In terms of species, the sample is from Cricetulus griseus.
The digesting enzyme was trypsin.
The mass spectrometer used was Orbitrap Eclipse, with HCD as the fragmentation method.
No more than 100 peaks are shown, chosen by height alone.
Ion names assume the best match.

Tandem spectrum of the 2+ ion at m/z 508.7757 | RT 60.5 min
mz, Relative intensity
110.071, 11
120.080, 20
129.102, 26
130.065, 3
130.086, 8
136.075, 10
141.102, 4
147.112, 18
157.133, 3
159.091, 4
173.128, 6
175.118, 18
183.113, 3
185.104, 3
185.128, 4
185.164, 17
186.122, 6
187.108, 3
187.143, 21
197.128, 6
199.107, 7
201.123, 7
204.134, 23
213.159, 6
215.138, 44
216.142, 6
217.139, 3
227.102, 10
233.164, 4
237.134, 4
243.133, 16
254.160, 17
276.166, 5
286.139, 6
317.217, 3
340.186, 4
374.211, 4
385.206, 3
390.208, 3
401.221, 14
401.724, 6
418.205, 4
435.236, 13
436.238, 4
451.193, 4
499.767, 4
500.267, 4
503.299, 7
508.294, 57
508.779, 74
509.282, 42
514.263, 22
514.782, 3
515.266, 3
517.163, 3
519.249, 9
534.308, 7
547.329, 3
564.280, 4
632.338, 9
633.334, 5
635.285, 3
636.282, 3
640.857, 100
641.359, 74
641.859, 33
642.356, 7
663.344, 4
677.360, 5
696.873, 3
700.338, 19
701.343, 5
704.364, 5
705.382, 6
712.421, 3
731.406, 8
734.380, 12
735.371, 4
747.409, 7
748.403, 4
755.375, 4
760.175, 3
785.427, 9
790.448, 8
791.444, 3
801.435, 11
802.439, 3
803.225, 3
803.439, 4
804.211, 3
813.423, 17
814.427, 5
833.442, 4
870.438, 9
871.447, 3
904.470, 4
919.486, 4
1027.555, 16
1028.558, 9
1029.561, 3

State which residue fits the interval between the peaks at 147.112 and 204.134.
Peak-to-peak difference 57.022; matches glycine (G), residue mass 57.021.

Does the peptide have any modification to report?
Yes, it has carbamidomethylation on C7.

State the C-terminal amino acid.
Lysine [K].

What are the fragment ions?
147.112 -> y1 | 204.134 -> y2 | 451.193 -> y4 | 564.280 -> y5 | 677.360 -> y6 | 790.448 -> y7 | 919.486 -> y8 | 227.102 -> b2 | 340.186 -> b3 | 813.423 -> b7 | 870.438 -> b8 | 129.102 -> y1-18 | 130.086 -> y1-17 | 186.122 -> y2-18 | 187.108 -> y2-17 | 199.107 -> a2 | 499.767 -> parent-18^2+ | 500.267 -> parent-18^2+ iso1 | 791.444 -> y7 iso1 | 814.427 -> b7 iso1 | 871.447 -> b8 iso1

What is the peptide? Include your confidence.
PELLLSC[Carbamidomethyl]GK
P(correct): 99%

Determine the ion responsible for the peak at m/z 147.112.
m/z 147.112 represents y1, namely the last residue (K), charge 1+.